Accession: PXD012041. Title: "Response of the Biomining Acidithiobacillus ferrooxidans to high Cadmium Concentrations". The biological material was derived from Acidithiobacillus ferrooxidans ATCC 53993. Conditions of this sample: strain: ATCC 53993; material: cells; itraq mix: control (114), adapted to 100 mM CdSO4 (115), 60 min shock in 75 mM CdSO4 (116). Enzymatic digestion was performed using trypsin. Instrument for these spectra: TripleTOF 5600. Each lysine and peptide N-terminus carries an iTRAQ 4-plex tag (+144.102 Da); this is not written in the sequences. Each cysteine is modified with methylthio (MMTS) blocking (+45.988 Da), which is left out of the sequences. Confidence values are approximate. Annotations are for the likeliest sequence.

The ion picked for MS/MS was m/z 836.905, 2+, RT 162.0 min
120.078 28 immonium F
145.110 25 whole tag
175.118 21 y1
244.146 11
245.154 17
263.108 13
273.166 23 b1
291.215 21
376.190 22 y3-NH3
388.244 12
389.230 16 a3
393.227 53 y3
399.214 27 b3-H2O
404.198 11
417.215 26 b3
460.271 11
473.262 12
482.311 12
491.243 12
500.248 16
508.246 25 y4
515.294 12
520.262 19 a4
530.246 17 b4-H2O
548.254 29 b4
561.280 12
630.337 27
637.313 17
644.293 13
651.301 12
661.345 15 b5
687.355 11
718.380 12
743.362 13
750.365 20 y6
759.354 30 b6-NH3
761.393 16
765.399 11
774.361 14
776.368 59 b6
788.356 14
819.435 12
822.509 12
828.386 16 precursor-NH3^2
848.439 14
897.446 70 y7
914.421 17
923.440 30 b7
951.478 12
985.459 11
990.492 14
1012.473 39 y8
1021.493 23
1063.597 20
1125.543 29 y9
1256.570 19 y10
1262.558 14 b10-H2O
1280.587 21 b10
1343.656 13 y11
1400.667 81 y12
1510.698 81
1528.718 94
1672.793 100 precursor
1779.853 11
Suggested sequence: QGSMLDFIEDFAR
Probability correct: 99%
Close rivals: nothing close
Mods: only the fixed ones | Elemental formula: C71[13C]3H113N18[15N]O23S | Theoretical neutral mass: 1671.8048 Da | Matched intensity: 58% | Bonds covered: 10 of 12 | Species: Acidithiobacillus ferrooxidans